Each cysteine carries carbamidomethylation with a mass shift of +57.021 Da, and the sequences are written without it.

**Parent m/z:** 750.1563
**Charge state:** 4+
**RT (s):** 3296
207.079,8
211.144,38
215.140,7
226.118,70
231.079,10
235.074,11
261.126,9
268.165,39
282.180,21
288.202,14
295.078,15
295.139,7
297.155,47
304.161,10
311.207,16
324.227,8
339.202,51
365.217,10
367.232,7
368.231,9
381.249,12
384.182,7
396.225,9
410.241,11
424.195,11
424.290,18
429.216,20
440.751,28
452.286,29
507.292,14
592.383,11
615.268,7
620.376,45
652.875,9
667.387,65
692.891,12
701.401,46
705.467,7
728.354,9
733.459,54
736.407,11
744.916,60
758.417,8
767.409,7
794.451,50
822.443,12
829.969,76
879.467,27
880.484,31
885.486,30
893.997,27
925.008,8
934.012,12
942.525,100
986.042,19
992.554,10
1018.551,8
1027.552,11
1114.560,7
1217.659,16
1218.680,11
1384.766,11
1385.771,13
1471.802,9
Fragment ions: y2 +ER = 304.161 | y5 +LLH = 667.387 | y7 +PD = 879.467 | y11^2 = 652.875 | y12^2 +P = 701.401 | y13^2 +S = 744.916 | y14^2 +V = 794.451 | y15^2 +A = 829.969 | y16^2 +Q = 893.997 | y17^2 +P = 942.525 | y18^2 +S = 986.042 | b2 +LP = 211.144 | b3 +L = 324.227 | b4 +G = 381.249 | b5 +A = 452.286 | b7 +PA = 620.376 | b8 +L = 733.459 | b11 +M(+15.99)M(+15.99)S = 1114.560 | y3-NH3 = 424.195 | y12-NH3 = 1384.766 | y12-NH3^2 = 692.891 | y13-NH3 = 1471.802 | y13-NH3^2 = 736.407 | y16-NH3^2 = 885.486 | y17-NH3^2 = 934.012 | a5 = 424.290 | a7 = 592.383 | a8 = 705.467 | internal M(+15.99)S-CO = 207.079 | internal PQ = 226.118 | internal M(+15.99)S = 235.074 | internal LM(+15.99) = 261.126 | internal PLG = 268.165 | internal PAL = 282.180 | internal M(+15.99)M(+15.99) = 295.078 | internal PQA = 297.155 | internal PLGA = 339.202 | internal PGLV = 367.232 | internal PQAV = 396.225 | internal PALM(+15.99) = 429.216 | internal PLGAPA = 507.292 | y12-NH3 isotope = 1385.771
Possible peptides:
1. LPLGAPALM(+15.99)M(+15.99)SPQAVSPGLVRPDLLHER (98%)
Modifications: oxidation on M9 and oxidation on M10; Chemical formula: C132H221N37O38S2; Calculated mass: 2996.5940 Da; Mass error: +0.7 ppm; Matched intensity: 82%; Bond coverage: 17 of 27; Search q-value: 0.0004

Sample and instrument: Peptides were produced with trypsin as the protease. MS2 fragmentation method: HCD.